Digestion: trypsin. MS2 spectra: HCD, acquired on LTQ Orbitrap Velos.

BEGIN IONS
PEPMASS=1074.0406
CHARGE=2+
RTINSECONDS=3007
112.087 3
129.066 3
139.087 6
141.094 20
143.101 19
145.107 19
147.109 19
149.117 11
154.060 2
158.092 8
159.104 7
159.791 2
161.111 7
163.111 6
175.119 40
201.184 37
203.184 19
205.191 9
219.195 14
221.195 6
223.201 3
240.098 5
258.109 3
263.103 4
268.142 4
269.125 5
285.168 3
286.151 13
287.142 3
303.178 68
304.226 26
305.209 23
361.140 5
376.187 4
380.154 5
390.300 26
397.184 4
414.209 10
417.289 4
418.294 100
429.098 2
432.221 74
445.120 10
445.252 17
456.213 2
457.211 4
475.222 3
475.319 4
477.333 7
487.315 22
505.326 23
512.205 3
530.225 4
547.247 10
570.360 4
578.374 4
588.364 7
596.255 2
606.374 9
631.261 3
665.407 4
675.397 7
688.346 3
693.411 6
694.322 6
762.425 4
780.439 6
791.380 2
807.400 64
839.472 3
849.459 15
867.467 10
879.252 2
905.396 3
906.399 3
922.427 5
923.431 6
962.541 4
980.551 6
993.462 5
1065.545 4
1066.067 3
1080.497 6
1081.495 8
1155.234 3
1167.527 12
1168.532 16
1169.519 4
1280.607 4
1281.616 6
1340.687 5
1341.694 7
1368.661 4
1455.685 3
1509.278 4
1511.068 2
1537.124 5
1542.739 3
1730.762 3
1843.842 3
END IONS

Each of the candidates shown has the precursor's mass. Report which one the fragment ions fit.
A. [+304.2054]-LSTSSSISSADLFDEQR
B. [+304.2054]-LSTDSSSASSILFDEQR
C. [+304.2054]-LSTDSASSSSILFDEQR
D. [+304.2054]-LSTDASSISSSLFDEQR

A

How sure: 99%
Annotation: {"175.12": "y1", "303.18": "y2", "432.22": "y3", "547.25": "y4", "694.32": "y5", "807.40": "y6", "922.43": "y7", "993.46": "y8", "1080.50": "y9", "1167.53": "y10", "1280.61": "y11", "418.29": "b1", "505.33": "b2", "606.37": "b3", "693.41": "b4", "780.44": "b5", "867.47": "b6", "980.55": "b7", "1340.69": "b11", "158.09": "y1-NH3", "285.17": "y2-H2O", "286.15": "y2-NH3", "414.21": "y3-H2O", "530.23": "y4-NH3", "905.40": "y7-NH3", "487.32": "b2-H2O", "588.36": "b3-H2O", "675.40": "b4-H2O", "762.43": "b5-H2O", "849.46": "b6-H2O", "962.54": "b7-H2O", "390.30": "a1", "477.33": "a2", "578.37": "a3", "665.41": "a4", "839.47": "a6", "240.10": "EQ-H2O internal", "258.11": "EQ internal", "263.10": "FD internal", "361.14": "SSAD internal", "376.19": "DLF internal", "112.09": "imm R-NH3", "305.21": "whole tag", "906.40": "y7-NH3 iso1", "1168.53": "y10 iso1", "1169.52": "y10 iso2", "1281.62": "y11 iso1", "1341.69": "b11 iso1"}